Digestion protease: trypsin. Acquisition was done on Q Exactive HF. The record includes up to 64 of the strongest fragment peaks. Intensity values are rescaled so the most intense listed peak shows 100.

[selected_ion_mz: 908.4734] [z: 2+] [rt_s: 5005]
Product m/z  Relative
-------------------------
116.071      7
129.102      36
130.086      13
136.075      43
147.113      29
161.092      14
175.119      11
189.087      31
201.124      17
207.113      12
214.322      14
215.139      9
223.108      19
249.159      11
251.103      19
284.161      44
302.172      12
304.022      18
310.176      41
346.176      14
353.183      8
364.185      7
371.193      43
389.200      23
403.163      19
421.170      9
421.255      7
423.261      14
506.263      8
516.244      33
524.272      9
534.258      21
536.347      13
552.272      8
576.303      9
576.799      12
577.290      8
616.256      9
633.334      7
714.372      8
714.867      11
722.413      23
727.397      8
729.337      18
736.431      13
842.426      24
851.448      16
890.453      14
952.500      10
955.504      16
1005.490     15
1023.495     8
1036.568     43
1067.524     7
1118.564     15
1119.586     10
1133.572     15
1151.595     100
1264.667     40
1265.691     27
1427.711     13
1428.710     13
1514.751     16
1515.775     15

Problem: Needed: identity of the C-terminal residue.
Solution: K = lysine.

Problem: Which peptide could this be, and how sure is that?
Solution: {"STISYIN[Deamidated]GKEGELLYK": 0.99}

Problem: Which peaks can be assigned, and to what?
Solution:
y10	1151.595
b3-H2O	284.161
y9	1036.568
Imm-Y	136.075
b4-H2O	371.193
y2	310.176
y11	1264.667
y1-H2O	129.102
b2	189.087
y1	147.113
b4	389.200
y6	722.413
b5-H2O	534.258
SY internal	251.103
SY-CO internal	223.108
IS internal	201.124
y13	1514.751
y7	851.448
y10-H2O	1133.572
ISY-H2O internal	346.176
a2	161.092
y3	423.261
y1-NH3	130.086
y4	536.347
b3	302.172
y12++ 13C	714.867
TI internal	215.139
y10++	576.303
a5	524.272
b5	552.272
y12++	714.372
ISY internal	364.185

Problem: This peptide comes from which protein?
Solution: Citrate synthase (gltA, A0AAI8ML63), residues 55 to 70.

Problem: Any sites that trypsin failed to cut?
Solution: 1 missed: after K9.